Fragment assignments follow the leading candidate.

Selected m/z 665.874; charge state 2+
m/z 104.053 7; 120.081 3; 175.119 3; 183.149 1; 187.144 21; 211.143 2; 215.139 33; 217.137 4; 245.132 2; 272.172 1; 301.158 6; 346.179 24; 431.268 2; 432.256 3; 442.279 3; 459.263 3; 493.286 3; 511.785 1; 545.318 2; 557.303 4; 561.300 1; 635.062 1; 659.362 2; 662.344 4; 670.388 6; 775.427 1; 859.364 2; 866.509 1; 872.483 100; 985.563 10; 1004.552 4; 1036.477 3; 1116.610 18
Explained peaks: 175.119 y1 +R, 432.256 y4 +GSL, 561.300 y5 +E, 662.344 y6 +T, 775.427 y7 +L, 872.483 y8 +P, 985.563 y9 +L, 493.286 y9++, 1116.610 y10 +M, 215.139 b2 +TL, 346.179 b3 +M, 459.263 b4 +L, 187.144 a2, 431.268 a4, 183.149 internal LP-CO, 211.143 internal LP, 217.137 internal LM-CO, 245.132 internal LM, 104.053 M immonium
ID: TLMLPLTEGSLR (confidence 99%)
PTMs: none
Formula: C58H103N15O18S
Calculated mass: 1329.7326 Da
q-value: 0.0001
From protein: Mitoguardin 2 (MIGA2, Q7L4E1)
Location: 267-278
Precursor neutral mass: 1329.733 Da
Residues the ladder does not order: T1-L2, G9-L11

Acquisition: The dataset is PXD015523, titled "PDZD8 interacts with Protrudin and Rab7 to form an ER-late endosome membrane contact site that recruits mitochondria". The biological source of the sample is Homo sapiens. Experimental condition: strain: HCT116; material: cells; treatment: DSP crosslinking; extract: immunoprecipitation, on-bead tryptic digest. Proteolysis: trypsin. These spectra were measured on Q Exactive Plus. Multiply charged fragments may be listed at their singly charged m/z, since the data were charge-deconvoluted.